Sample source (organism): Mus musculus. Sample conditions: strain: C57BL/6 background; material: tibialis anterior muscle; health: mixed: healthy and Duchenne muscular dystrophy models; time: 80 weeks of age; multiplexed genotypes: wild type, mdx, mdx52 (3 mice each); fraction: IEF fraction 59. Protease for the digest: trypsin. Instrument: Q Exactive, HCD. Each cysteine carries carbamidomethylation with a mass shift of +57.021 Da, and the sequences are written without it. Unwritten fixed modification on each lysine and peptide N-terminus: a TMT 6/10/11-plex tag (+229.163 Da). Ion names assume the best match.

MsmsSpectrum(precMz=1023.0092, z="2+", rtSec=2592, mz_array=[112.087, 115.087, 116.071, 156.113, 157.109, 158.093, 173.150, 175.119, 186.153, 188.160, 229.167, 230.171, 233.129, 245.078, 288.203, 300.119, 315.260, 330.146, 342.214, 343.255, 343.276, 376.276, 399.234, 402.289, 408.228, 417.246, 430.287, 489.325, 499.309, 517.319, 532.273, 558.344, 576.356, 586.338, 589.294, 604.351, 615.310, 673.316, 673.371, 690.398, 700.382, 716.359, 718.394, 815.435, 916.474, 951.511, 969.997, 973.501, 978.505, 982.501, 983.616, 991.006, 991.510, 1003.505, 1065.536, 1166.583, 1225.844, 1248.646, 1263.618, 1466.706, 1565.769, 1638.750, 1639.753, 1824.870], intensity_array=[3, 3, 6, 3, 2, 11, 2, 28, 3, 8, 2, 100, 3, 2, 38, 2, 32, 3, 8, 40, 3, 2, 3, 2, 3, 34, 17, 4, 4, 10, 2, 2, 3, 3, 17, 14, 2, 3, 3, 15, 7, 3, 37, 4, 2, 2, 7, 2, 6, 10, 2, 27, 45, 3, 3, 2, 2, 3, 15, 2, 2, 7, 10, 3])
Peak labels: 175.119 = y1+; 288.203 = y2+; 417.246 = y3+; 532.273 = y4+; 343.255 = b1+; 430.287 = b2+; 517.319 = b3+; 604.351 = b4+; 718.394 = b5+; 978.505 = b7+; 1065.536 = b8+; 1166.583 = b9+; 157.109 = y1-H2O+; 158.093 = y1-NH3+; 399.234 = y3-H2O+; 615.310 = y5-CH4SO+; 716.359 = y6-CH4SO+; 916.474 = y8-CH4SO+; 1003.505 = y9-CH4SO+; 1263.618 = y11-CH4SO+; 499.309 = b3-H2O+; 586.338 = b4-H2O+; 700.382 = b5-H2O+; 315.260 = a1+; 402.289 = a2+; 489.325 = a3+; 576.356 = a4+; 690.398 = a5+; 991.006 = precursor-CH4SO++; 245.078 = int DE; 112.087 = Imm-R-NH3; 230.171 = cleaved tag; 991.510 = precursor-CH4SO++ iso1
Matches: {"ISSSNPYSTVTM[+15.9949]DELR": "99%"}
Modifications: oxidation on M12; Chemical formula: C83[13C]4H142N21[15N]O32S; Calculated monoisotopic mass: 2043.9986 Da; Error: +2.6 ppm; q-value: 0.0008; Taxon: Mus musculus; Order not shown by the fragments: P6-Y7, V10-M12